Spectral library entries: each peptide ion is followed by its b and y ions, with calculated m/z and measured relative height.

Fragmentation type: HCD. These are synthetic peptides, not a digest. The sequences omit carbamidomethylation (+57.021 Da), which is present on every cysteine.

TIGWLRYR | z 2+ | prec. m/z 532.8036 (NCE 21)
175.119 86 y1
215.139 100 b2
425.738 64 y6++
458.240 30 b4
727.425 29 b6
850.468 57 y6
890.488 43 b7

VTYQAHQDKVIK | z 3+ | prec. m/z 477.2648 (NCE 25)
147.113 4 y1
201.123 17 b2
260.197 2 y2
359.265 1 y3
434.256 2 y7++
469.775 5 y8++
487.360 2 y4
492.245 1 b4
533.804 7 y9++
536.265 2 b9++
585.799 1 b10++
602.387 1 y5
615.336 100 y10++
642.341 1 b11++
665.859 91 y11++
730.446 2 y6
867.505 2 y7
938.542 3 y8
1066.600 1 y9
1071.522 1 b9

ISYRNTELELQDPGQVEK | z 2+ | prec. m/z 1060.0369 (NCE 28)
147.113 2 y1
276.155 3 y2
375.224 5 y3
657.357 100 y6
772.384 6 y7
864.421 7 b7
922.463 2 b16++
977.505 4 b8
1013.526 3 y9
1106.548 8 b9
1219.632 3 b10
1347.690 6 b11
1462.717 49 b12

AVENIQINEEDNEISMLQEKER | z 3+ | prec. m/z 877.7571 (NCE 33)
171.113 36 b2
175.119 27 y1
300.155 16 b3
304.162 18 y2
414.198 28 b4
432.257 17 y3
527.282 20 b5
561.299 21 y4
689.358 39 y5
802.442 30 y6
810.880 9 y13++
875.402 8 y14++
932.423 25 y15++
933.482 31 y7
988.965 26 y16++
1020.514 100 y8
1052.994 10 y17++
1133.598 47 y9
1231.079 7 y20++
1262.641 10 y10
1376.684 26 y11
1491.711 21 y12
1620.753 12 y13
1863.839 21 y15

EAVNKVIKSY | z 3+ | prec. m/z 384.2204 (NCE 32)
182.081 75 y1
199.108 3 y3++
201.087 5 b2
269.113 52 y2
369.231 21 y6++
397.208 100 y3
426.253 36 y7++
475.787 11 y8++
510.292 66 y4
511.306 22 y9++
609.361 33 y5
737.456 18 y6
851.499 6 y7

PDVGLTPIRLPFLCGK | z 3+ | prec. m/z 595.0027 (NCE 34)
147.113 18 y1
204.134 25 y2
213.087 100 b2
312.155 17 b3
361.189 2 y6++
364.165 36 y3
369.177 6 b4
475.277 3 b9++
477.249 10 y4
482.261 3 b5
495.781 1 y8++
531.819 2 b10++
583.309 3 b6
600.850 34 y10++
624.317 2 y5
651.374 33 y11++
653.880 3 b12++
680.361 2 b7
707.916 11 y12++
710.422 5 b13++
721.370 14 y6
736.426 65 y13++
785.961 44 y14++
834.454 7 y7
843.474 42 y15++
990.555 3 y8
1200.692 20 y10
1301.740 4 y11

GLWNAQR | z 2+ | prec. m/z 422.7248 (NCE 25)
171.113 15 b2
175.119 7 y1
303.178 9 y2
337.672 27 y5++
357.192 5 b3
374.215 24 y3
471.235 7 b4
488.258 70 y4
542.272 1 b5
674.337 100 y5

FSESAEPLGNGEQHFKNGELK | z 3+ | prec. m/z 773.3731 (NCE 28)
147.113 3 y1
235.108 8 b2
260.197 3 y2
364.150 2 b3
446.261 2 y4
451.182 2 b4
651.262 6 b6
700.849 2 y12++
729.360 12 y13++
785.902 2 y14++
834.429 100 y15++
898.950 22 y16++
934.469 18 y17++
977.984 30 y18++
1042.506 12 y19++
1086.022 8 y20++

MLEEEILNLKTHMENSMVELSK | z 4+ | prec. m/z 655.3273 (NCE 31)
147.113 39 y1
234.145 41 y2
245.132 80 b2
347.229 29 y3
374.174 14 b3
476.271 25 y4
575.340 28 y5
587.627 6 y15+++
625.322 12 y16+++
652.802 9 y11++
663.017 14 y17+++
703.326 12 y12++
706.031 18 y18+++
706.380 32 y6
726.382 7 b12++
749.045 27 y19+++
767.374 36 y13++
791.902 7 b13++
792.059 50 y20+++
793.412 18 y7
829.754 27 y21+++
858.428 6 b7
880.937 67 y15++
907.455 36 y8
937.479 100 y16++
994.021 40 y17++
1036.498 27 y9
1058.542 33 y18++
1123.064 21 y19++
1167.538 19 y10
1304.597 8 y11
1405.645 13 y12
1646.824 5 y14

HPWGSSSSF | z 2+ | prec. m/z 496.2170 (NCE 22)
166.086 100 y1
235.119 11 b2
253.118 70 y2
340.150 3 y3
421.198 2 b3
427.182 1 y4
565.252 4 b5
652.284 10 b6
739.316 42 b7
757.315 1 y7
826.348 80 b8